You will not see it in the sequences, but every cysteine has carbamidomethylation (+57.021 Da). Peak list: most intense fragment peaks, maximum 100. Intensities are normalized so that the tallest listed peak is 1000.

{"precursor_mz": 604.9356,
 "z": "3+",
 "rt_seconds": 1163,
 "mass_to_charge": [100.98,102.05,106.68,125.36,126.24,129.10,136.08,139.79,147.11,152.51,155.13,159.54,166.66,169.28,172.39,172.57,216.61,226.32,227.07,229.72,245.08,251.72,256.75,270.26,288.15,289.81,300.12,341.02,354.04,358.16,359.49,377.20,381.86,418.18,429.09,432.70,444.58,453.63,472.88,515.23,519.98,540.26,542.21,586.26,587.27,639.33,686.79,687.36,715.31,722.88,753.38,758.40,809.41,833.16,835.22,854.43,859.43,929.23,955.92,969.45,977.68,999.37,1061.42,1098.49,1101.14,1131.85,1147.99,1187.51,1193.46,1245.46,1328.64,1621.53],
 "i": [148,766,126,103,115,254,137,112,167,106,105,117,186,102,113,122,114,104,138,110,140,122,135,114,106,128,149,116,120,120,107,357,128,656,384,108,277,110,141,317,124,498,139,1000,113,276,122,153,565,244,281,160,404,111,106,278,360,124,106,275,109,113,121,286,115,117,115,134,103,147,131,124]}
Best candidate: (carb)-KMDPAEEDTNVYTEK
Assignment confidence: 0.99
Runners-up: none in contention
Modifications: carbamylation on the N-terminus; Formula: C75H117N19O31S; Theoretical neutral mass: 1811.7884 Da; Matched intensity: 45%; Bonds covered: 11 of 14
Peak identities: [(102.05, "imm. E"), (129.10, "y1-H2O"), (136.08, "imm. Y"), (147.11, "y1"), (358.16, "b6(2+)"), (377.20, "y3"), (418.18, "b3"), (515.23, "b4"), (540.26, "y4"), (542.21, "internal PAEED"), (586.26, "b5"), (639.33, "y5"), (715.31, "b6"), (753.38, "y6"), (854.43, "y7"), (969.45, "y8"), (1098.49, "y9")]

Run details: The sample material stems from Homo sapiens. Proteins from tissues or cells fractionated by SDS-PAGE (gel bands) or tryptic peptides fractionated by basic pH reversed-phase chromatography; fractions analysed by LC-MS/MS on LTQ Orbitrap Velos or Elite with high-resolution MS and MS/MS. The sample: clinical group: histologically normal; time: fetal; material: liver; extract: SDS-PAGE gel protein fractionation; method: gel fractionation, LTQ Orbitrap Velos; fraction: 02. The digesting enzyme was trypsin. Method used for fragmentation: HCD.